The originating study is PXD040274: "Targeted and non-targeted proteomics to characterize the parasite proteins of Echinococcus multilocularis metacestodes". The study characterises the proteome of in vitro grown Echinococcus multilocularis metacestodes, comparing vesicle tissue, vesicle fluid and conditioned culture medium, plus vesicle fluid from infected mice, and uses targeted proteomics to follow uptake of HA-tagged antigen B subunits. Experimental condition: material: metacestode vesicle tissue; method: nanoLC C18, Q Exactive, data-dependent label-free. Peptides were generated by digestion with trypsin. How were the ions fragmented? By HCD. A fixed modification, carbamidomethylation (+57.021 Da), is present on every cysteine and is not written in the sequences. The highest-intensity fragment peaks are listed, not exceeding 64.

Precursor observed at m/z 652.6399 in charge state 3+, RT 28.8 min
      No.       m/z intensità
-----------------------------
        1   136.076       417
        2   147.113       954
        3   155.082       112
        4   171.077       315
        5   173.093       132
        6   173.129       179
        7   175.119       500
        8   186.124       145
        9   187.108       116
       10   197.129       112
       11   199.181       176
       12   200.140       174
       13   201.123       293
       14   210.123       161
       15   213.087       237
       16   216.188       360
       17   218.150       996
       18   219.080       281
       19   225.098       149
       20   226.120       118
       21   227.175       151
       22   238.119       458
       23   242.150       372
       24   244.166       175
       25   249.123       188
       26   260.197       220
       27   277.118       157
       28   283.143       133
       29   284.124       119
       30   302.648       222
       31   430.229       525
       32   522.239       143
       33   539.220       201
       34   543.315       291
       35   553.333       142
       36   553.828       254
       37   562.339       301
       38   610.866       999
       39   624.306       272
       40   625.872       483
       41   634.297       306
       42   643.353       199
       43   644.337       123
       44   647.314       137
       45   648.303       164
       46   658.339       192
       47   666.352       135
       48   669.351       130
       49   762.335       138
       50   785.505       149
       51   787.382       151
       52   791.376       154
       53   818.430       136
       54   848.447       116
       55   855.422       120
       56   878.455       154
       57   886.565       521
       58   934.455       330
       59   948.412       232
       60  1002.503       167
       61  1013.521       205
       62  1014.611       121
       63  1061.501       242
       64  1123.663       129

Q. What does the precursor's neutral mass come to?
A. 1954.898 Da, from (m/z − 1.00728) × 3.

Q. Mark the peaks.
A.
218.15	y2
147.11	y1
430.23	y4
934.46	y8
201.12	y2-NH3
543.32	y5
219.08	a2
658.34	y6
200.14	y2-H2O
791.38	y14^2
787.38	y7
522.24	b4
855.42	y15^2
284.12	internal-PDA

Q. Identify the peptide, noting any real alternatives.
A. DMKFEEGGKFEDLPDAK
Conf.: 99%